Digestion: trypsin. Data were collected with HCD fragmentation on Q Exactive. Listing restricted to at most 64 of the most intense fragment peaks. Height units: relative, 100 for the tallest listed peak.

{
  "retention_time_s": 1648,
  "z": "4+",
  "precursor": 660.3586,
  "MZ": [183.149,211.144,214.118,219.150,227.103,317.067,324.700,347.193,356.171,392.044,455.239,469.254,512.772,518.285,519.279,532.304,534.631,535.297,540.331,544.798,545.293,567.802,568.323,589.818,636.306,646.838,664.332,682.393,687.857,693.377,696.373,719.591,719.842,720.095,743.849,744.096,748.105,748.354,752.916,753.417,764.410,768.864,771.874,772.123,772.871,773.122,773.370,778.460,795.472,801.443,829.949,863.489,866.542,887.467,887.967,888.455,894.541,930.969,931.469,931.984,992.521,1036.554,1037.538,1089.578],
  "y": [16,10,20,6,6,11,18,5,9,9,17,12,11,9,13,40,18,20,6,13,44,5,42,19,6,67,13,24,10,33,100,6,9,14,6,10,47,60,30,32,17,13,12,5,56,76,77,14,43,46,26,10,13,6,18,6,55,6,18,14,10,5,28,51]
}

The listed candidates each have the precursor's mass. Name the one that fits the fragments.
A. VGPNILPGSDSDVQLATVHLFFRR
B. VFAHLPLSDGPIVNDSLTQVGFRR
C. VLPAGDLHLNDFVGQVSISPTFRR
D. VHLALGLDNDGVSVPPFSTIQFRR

Option B: VFAHLPLSDGPIVNDSLTQVGFRR.

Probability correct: 0.99
Ion assignments: y7 863.489; y9^2+ 532.304; y10^2+ 589.818; y11^2+ 646.838; y12^2+ 696.373; y13^2+ 752.916; y14^2+ 801.443; y14^3+ 534.631; y15^2+ 829.949; y16^2+ 887.467; y17^2+ 930.969; b4 455.239; b5 568.323; b7 778.460; b10 1037.538; b10^2+ 519.279; b11^2+ 567.802; y4-NH3 518.285; y12-NH3^2+ 687.857; a2 219.150; a5 540.331; int FAH 356.171; int FAHL 469.254; y13^2+ 13C 753.417